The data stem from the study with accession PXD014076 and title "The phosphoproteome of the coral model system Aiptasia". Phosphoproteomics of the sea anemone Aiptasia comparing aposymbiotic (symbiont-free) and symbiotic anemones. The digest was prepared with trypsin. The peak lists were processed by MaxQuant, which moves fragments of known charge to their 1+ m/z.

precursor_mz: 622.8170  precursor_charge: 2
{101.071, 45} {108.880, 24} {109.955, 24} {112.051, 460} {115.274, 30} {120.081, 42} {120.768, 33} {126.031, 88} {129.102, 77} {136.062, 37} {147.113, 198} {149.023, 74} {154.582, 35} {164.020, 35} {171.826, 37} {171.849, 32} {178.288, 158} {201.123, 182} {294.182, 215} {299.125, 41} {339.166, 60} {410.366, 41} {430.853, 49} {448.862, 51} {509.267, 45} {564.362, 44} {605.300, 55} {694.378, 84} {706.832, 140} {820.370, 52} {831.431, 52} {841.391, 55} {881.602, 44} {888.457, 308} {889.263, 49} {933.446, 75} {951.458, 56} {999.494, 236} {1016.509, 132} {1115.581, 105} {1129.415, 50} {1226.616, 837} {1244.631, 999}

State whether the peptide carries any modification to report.
No, none to report.

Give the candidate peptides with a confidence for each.
  EVQGHESALFK - 0.99

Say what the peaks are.
mz,ion
101.07,Imm-Q
120.08,Imm-F
129.10,y1-H2O
147.11,y1
201.12,a2
294.18,y2
339.17,b3-H2O
694.38,y6
831.43,y7
888.46,y8
933.45,b9-H2O
951.46,b9
999.49,y9-NH3
1016.51,y9
1115.58,y10
1244.63,parent

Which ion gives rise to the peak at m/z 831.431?
The peak at m/z 831.431 is y7: the last 7 residues (HESALFK), charge 1+.